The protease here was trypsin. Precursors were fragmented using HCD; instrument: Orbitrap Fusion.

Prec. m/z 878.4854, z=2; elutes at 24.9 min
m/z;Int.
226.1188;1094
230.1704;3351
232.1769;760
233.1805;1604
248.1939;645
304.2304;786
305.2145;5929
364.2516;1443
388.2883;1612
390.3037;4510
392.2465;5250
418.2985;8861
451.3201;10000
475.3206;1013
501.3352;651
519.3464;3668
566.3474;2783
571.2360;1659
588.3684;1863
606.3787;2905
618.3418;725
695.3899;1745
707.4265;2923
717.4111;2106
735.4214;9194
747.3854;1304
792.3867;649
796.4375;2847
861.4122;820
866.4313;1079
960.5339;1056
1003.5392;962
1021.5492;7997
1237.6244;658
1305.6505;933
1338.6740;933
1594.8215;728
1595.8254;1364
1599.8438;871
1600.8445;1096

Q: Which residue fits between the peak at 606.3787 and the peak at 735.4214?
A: A residue mass of 129.0426, that of glutamate (E), matches the observed gap of 129.0427.

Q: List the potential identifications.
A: [+304.2071]-LTSEPQTEDK[+304.2071] (confidence 0.99)

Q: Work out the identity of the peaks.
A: 226.1188 [int(PQ)] | 305.2145 [whole tag] | 390.3037 [a1] | 418.2985 [b1] | 451.3201 [y1] | 501.3352 [b2-18] | 519.3464 [b2] | 566.3474 [y2] | 571.2360 [int(PQTED)] | 588.3684 [b3-18] | 606.3787 [b3] | 695.3899 [y3] | 707.4265 [a4] | 717.4111 [b4-18] | 735.4214 [b4] | 796.4375 [y4] | 960.5339 [b6] | 1003.5392 [y6-18] | 1021.5492 [y6] | 1237.6244 [y8] | 1305.6505 [b9] | 1338.6740 [y9]